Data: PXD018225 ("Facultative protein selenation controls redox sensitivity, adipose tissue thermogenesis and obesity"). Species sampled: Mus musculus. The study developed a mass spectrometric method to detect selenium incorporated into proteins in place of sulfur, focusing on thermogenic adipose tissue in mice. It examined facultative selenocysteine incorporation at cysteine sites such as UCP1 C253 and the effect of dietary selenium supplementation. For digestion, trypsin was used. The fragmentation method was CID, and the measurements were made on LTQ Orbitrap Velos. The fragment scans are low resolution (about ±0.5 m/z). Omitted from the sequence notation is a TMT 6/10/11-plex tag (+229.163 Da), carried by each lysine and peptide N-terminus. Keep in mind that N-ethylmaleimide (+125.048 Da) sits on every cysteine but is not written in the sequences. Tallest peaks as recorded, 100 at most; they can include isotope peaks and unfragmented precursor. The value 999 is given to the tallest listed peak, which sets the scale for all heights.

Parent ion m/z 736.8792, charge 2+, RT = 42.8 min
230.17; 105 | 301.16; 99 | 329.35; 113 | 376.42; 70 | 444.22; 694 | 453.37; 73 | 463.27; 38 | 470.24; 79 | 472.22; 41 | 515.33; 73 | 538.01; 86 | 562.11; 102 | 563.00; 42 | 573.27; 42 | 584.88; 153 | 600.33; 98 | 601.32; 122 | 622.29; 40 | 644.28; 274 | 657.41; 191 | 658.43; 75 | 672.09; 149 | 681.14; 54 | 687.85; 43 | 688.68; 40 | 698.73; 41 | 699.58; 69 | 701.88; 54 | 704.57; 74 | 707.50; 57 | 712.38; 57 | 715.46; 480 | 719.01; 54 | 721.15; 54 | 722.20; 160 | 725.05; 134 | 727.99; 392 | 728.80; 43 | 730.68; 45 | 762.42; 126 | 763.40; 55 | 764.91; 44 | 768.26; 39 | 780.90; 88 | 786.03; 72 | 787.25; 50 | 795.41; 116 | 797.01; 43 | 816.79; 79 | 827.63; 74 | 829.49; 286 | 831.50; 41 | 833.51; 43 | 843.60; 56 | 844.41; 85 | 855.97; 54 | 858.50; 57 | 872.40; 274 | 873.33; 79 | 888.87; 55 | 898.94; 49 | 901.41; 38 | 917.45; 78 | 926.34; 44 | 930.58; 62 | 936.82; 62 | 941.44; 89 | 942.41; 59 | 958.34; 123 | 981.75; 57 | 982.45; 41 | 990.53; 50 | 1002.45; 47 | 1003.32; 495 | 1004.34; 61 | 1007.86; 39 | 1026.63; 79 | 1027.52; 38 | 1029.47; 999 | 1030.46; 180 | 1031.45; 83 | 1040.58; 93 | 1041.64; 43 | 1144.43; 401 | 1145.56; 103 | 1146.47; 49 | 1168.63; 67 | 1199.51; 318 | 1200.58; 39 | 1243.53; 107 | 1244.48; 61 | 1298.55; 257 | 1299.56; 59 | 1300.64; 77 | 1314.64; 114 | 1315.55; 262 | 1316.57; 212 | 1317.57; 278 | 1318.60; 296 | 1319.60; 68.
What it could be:
1) VDAECMPVVR - confident, 99%
Theoretical neutral mass: 1471.7366 Da
Matched intensity: 46%
Protein match: Galectin-3-binding protein (Lgals3bp, Q07797)
Position in protein: 197-206
Species: Mus musculus
Stretches of unproven order: P7-V8
Peak identities: 1029.47 is y8, 444.22 is b2, 1003.32 is b6, 1144.43 is y9, 727.99 is precursor-H2O++, 1199.51 is b8, 829.49 is y6, 644.28 is b4, 872.40 is b5, 1298.55 is b9, 1030.46 is y8 iso1, 958.34 is y7, 601.32 is y5, 329.35 is b1, 1145.56 is y9 iso1, 301.16 is a1, 941.44 is y7-NH3, 470.24 is y4, 873.33 is b5 iso1, 1004.34 is b6 iso1, 1299.56 is b9 iso1, 942.41 is y7-NH3 iso1, 1200.58 is b8 iso1